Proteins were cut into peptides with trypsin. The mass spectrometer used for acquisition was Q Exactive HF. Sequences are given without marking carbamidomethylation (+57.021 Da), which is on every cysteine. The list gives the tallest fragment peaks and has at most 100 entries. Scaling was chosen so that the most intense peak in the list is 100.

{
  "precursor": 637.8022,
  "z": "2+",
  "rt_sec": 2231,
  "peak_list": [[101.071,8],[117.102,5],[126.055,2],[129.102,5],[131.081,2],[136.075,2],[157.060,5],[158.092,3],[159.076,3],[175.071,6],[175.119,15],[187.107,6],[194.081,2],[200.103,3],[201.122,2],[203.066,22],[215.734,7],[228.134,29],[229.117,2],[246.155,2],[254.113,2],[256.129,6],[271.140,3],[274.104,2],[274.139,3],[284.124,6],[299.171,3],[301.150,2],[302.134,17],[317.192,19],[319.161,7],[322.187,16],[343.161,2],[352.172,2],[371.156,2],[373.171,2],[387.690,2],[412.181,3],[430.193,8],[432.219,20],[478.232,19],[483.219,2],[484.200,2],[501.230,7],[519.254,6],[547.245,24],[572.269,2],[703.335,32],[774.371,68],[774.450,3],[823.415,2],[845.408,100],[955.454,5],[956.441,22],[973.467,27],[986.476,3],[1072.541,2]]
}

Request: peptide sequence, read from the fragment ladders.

The neutral mass calculated from the precursor m/z 637.8022 and charge 2+ is 1273.590 Da.

From a start of water plus a proton (19.018), the y ions read from the C-terminal end:
y1 175.119: +156.101 = R
y2 246.155: +71.036 = A
y3 317.192: +71.037 = A
y4 432.219: +115.027 = D
y5 547.245: +115.026 = D
y ion 703.335: +156.090 = tentatively R, or G + V, order unknown
y ion 774.371: +71.036 = A
y ion 845.408: +71.037 = A
y ion 973.467: +128.059 = Q
y ion 1072.541: +99.074 = V
Delta (MH+ - last y): 202.06 = tentatively D + S, order unknown

b series | from N-terminus | start H+ (1.007):
b2 203.066: +202.059 = tentatively A + M, or D + S, order unknown
b3 302.134: +99.068 = V
b4 430.193: +128.059 = Q
b5 501.230: +71.037 = A
b6 572.269: +71.039 = A

Sequence with mass gaps: [202.059 Da]VQAA[156.090 Da]DDAAR.

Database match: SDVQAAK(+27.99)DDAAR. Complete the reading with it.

The gap of 202.059 is SD, calculated 202.059.
The gap of 156.090 is K(+27.99), calculated 156.090.
The whole peptide comes to 1273.590 Da, against 1273.590 measured.

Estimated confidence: 90%
Annotated peaks: Imm-Q (101.071), y1-NH3 (158.092), a2 (175.071), y1 (175.119), int QA (200.103), b2 (203.066), int VQ (228.134), y2 (246.155), int QAA (271.140), a3 (274.139), b3-H2O (284.124), int VQA (299.171), b3 (302.134), y3 (317.192), int DVQ (343.161), y6^2 (352.172), y7^2 (387.690), b4-H2O (412.181), b4 (430.193), y4 (432.219), y9-H2O^2 (478.232), b5-H2O (483.219), b5-NH3 (484.200), b5 (501.230), y5 (547.245), b6 (572.269), y6 (703.335), y7 (774.371), y8 (845.408), y9-H2O (955.454), y9-NH3 (956.441), y9 (973.467), y10 (1072.541)